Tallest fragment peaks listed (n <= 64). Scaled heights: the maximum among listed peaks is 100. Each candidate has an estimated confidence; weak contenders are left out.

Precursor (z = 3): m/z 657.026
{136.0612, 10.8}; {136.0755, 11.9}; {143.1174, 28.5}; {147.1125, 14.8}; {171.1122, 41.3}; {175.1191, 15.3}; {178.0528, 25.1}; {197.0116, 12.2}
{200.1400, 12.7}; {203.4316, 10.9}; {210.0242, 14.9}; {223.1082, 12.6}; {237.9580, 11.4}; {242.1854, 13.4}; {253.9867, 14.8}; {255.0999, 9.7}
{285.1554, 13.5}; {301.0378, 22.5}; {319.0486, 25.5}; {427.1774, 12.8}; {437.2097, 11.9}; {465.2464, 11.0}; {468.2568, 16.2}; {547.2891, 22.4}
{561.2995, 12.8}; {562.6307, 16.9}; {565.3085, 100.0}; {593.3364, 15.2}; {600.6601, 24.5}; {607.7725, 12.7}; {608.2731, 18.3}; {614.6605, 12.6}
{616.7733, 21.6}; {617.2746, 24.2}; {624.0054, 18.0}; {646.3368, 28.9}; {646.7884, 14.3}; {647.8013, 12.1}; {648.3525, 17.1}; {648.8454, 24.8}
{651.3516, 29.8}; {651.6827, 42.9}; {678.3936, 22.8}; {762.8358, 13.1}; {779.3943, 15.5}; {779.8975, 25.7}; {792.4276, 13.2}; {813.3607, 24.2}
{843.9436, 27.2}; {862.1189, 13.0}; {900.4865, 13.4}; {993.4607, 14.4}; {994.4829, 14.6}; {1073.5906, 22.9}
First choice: VALKGNIETNHNLPPSHK, probability 90%
Chemical formula: C86H141N27O26 | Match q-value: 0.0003
Peak annotations: 143.1174 [a2] | 147.1125 [y1] | 171.1122 [b2] | 285.1554 [internal-GNI] | 465.2464 [y8^2+] | 468.2568 [y4] | 547.2891 [y5-H2O] | 562.6307 [y15^3+] | 565.3085 [y5] | 624.0054 [y17^3+] | 646.3368 [b12^2+] | 651.3516 [precursor-NH3^3+] | 651.6827 [precursor-NH3^3+ isotope] | 678.3936 [y6] | 779.3943 [y14^2+] | 779.8975 [y14^2+ isotope] | 792.4276 [y7]

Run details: The study covers Homo sapiens and Mus musculus. Protein digestion was performed with trypsin. Instrument | Q Exactive.